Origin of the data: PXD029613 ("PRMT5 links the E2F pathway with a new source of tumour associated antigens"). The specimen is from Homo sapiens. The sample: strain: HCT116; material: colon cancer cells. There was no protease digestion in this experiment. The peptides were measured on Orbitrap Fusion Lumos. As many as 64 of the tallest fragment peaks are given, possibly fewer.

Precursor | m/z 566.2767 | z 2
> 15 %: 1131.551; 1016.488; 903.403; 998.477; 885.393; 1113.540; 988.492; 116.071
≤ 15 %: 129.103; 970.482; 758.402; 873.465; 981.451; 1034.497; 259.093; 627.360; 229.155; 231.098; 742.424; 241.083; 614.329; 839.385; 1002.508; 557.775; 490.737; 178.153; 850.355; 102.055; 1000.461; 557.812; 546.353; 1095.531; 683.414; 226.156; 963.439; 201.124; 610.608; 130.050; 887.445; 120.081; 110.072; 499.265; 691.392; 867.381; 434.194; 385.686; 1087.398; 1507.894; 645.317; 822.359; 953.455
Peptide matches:
  EEMKRNDLP (high)
Molecular formula: C46H78N14O17S | Precursor error: -0.1 ppm | Matched intensity: 73% | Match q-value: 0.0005 | Protein: eIF5-mimic protein 1 (BZW2, Q9Y6E2) | Protein positions: 281-289 | Species: Homo sapiens | Residues the ladder does not order: R5-D7
Peak assignments: 1131.551 p | 1016.488 b8 | 903.403 b7 | 998.477 b8-H2O | 885.393 b7-H2O | 988.492 a8 | 116.071 y1 | 873.465 y7 | 259.093 b2 | 229.155 y2 | 231.098 a2 | 742.424 y6 | 241.083 b2-H2O | 614.329 y5 | 1002.508 y8 | 102.055 a1 | 499.265 RNDL internal | 385.686 b6-H2O^2